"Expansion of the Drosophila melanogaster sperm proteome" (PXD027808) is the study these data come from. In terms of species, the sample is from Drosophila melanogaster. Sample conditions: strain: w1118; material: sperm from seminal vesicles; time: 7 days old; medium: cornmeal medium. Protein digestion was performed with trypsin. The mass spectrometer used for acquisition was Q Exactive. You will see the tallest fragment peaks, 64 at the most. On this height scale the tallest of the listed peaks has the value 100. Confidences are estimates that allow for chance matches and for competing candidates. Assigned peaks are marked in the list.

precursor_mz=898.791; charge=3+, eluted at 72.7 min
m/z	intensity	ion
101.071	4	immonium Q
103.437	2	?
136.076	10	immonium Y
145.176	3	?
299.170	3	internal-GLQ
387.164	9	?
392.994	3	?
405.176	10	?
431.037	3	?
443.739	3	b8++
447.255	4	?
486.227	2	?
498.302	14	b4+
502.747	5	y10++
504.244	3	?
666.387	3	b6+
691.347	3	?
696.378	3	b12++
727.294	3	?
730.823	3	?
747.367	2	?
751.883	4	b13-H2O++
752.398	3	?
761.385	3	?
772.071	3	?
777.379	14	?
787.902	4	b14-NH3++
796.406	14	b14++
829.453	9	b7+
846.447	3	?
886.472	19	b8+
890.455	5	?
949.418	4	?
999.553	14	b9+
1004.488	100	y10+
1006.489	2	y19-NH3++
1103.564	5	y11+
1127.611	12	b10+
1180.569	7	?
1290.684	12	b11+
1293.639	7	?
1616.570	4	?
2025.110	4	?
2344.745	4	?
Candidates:
1. RLEVPAYGLQYTEAVPSDSLESAAK, probability 90%
Mods: none
Elemental formula: C119H188N30O41
Explained intensity: 68%
Neutral mass: 2693.351 Da
Stretches of unproven order: R1-V4, P5-A6, E13-A14, P16-K25